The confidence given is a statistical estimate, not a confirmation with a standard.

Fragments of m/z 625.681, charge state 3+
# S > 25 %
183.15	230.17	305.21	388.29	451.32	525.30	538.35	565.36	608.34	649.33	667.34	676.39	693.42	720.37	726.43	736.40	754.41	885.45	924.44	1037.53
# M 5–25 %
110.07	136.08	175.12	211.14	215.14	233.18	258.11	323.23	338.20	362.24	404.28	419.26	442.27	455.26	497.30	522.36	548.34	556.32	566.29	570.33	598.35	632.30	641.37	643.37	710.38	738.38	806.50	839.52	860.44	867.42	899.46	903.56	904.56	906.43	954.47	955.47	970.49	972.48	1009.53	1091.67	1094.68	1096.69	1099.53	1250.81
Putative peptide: (tmtpro)-GYTQMSPIQNK(tmtpro)
Est. probability: 99%
Mods: a TMTpro tag on the N-terminus and a TMTpro tag on K11 | Explained intensity: 46% | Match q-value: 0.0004 | Organism: Python bivittatus | Residues the ladder does not order: T3-Q4
Matched peaks: 451.32 = y1, 565.36 = y2, 693.42 = y3, 806.50 = y4, 903.56 = y5, 362.24 = b1, 525.30 = b2, 754.41 = b4, 885.45 = b5, 972.48 = b6, 548.34 = y2-NH3, 676.39 = y3-NH3, 608.34 = b3-H2O, 736.40 = b4-H2O, 954.47 = b6-H2O, 497.30 = a2, 598.35 = a3, 183.15 = int PI-CO, 211.14 = int PI, 136.08 = immonium Y, 305.21 = tag ion

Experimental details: The sample originates from Python bivittatus. Experimental condition: material: heart ventricle tissue; mixed: pooled feeding timepoints (TMT multiplex). The peptides result from digestion with trypsin. Instrument: Q Exactive HF-X. Multiply charged fragments may be listed at their singly charged m/z, since the data were charge-deconvoluted.